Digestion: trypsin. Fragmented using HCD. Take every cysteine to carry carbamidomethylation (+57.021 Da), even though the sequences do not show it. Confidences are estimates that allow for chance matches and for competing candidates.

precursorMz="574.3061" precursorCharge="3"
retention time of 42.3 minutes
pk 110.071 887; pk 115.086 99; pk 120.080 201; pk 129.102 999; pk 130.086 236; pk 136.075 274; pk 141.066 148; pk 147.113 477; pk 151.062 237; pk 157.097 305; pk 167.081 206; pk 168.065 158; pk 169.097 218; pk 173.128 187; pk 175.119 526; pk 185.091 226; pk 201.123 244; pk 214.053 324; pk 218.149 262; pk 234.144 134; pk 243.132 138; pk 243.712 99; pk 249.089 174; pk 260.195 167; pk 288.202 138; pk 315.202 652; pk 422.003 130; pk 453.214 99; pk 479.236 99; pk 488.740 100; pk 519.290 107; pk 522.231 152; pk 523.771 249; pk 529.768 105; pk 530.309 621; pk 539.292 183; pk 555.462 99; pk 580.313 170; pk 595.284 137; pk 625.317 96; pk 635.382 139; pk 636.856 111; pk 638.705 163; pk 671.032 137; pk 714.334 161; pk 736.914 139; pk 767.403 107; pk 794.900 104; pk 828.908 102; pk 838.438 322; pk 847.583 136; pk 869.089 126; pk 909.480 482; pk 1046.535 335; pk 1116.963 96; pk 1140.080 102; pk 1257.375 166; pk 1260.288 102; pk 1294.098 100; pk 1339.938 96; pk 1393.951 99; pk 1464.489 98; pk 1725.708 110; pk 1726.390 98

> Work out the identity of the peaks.
110.07 [Imm-H]; 129.10 [y1-H2O]; 130.09 [y1-NH3]; 147.11 [y1]; 185.09 [b2-CH4SO]; 201.12 [y2-NH3]; 218.15 [y2]; 249.09 [b2]; 315.20 [y3]; 523.77 [y10^2]; 539.29 [y5]; 580.31 [y11^2]; 636.86 [y12^2]; 736.91 [y14^2]; 767.40 [y7]; 838.44 [y8]; 909.48 [y9]; 1046.54 [y10]

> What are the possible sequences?
TM[Oxidation]SLILHAADISHPAK
Match confidence: 99%

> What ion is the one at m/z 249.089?
The peak at m/z 249.089 is the ion b2, which here means the first 2 residues (TM), charge 1+.

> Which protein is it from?
Dual specificity calcium/calmodulin-dependent 3',5'-cyclic nucleotide phosphodiesterase 1A (PDE1A, P54750), residues 357 to 372.

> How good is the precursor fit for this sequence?
theoretical_mz=574.3065; error=-0.8 ppm.

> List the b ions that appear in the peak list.
b2.